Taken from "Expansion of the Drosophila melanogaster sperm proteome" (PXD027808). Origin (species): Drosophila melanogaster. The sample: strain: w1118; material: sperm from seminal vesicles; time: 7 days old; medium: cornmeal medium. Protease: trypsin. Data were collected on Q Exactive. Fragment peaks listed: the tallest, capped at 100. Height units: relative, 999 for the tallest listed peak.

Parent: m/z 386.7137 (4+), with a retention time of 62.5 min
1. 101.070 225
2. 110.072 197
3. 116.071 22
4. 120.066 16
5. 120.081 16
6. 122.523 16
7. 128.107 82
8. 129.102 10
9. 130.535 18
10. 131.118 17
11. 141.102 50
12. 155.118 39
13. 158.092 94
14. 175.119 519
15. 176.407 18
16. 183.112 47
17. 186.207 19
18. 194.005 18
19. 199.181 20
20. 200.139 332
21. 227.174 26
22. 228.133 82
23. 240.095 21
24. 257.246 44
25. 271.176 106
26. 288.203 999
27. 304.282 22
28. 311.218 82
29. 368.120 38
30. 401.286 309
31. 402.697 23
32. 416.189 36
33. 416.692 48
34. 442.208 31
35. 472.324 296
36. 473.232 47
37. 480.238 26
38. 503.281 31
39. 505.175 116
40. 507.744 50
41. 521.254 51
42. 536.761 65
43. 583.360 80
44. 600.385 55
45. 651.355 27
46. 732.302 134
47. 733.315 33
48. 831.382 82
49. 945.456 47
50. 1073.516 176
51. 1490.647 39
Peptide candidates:
- NIDDHHVIQAIIR (99%)
Mods: none; Molecular formula: C67H110N22O20; Precursor mass error: -0.6 ppm; Stretches of unproven order: N1-I2, D3-H6
Peaks accounted for:
mz,ion
288.20,y2
175.12,y1
200.14,a2
401.29,y3
472.32,y4
101.07,imm Q
110.07,imm H
732.30,b6
505.18,internal DDHH
271.18,y2-NH3
158.09,y1-NH3
831.38,b7
228.13,b2
583.36,y5-NH3
536.76,b9++
600.39,y5
368.12,internal DDH
416.19,b7++
227.17,internal II
199.18,internal II-CO